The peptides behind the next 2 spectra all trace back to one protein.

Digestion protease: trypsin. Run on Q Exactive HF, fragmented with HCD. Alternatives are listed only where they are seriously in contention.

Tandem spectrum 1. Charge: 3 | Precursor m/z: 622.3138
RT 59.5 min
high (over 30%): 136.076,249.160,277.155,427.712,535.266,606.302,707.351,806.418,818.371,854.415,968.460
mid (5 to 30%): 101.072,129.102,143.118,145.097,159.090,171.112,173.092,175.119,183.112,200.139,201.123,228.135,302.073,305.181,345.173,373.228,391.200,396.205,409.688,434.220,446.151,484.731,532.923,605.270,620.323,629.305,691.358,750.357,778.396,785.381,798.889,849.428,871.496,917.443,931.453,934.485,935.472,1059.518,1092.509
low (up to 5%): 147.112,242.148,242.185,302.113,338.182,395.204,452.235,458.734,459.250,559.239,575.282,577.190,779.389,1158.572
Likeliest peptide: KIMSDQDLQVTATC(cam)VR (99%)
Fragment matches: 101.072 -> immonium Q | 145.097 -> internal TA-28 | 173.092 -> internal TA | 175.119 -> y1 | 183.112 -> internal VT-18 | 200.139 -> internal QV-28 | 201.123 -> internal VT | 228.135 -> internal QV | 242.148 -> internal LQ | 242.185 -> b2 | 345.173 -> y6-18^2+ | 373.228 -> b3 | 395.204 -> y7-17^2+ | 409.688 -> b7^2+ | 434.220 -> y3 | 446.151 -> internal SDQD | 458.734 -> y8-18^2+ | 535.266 -> y4 | 575.282 -> b5 | 606.302 -> y5 | 707.351 -> y6 | 806.418 -> y7 | 818.371 -> b7 | 917.443 -> y8-17 | 931.453 -> b8 | 934.485 -> y8 | 1059.518 -> b9 | 1158.572 -> b10

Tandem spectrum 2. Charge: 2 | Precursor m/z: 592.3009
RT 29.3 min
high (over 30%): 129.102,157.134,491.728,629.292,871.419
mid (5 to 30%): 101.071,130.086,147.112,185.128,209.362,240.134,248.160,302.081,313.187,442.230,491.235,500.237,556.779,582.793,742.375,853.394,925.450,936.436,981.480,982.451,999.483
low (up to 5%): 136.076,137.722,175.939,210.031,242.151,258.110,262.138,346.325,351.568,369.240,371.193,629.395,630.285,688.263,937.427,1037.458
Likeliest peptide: AIQELHDETK (99%)
Fragment matches: 101.071 -> immonium Q | 129.102 -> y1-18 | 130.086 -> y1-17 | 147.112 -> y1 | 157.134 -> a2 | 185.128 -> b2 | 242.151 -> internal IQ | 248.160 -> y2 | 258.110 -> internal QE | 313.187 -> b3 | 371.193 -> internal IQE | 442.230 -> b4 | 491.235 -> y8-18^2+ | 491.728 -> y8-17^2+ | 500.237 -> y8^2+ | 556.779 -> y9^2+ | 629.292 -> y5 | 742.375 -> y6 | 853.394 -> y7-18 | 871.419 -> y7 | 936.436 -> b8 | 981.480 -> y8-18 | 982.451 -> y8-17 | 999.483 -> y8

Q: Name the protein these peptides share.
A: Aspartate-semialdehyde dehydrogenase (asd, A0A3S6QPN3, Liquorilactobacillus hordei).

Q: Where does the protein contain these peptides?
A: AIQELHDETK (165-174), KIMSDQDLQVTATCVR (227-242).

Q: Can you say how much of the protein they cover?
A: Coverage 7% (26/349 residues).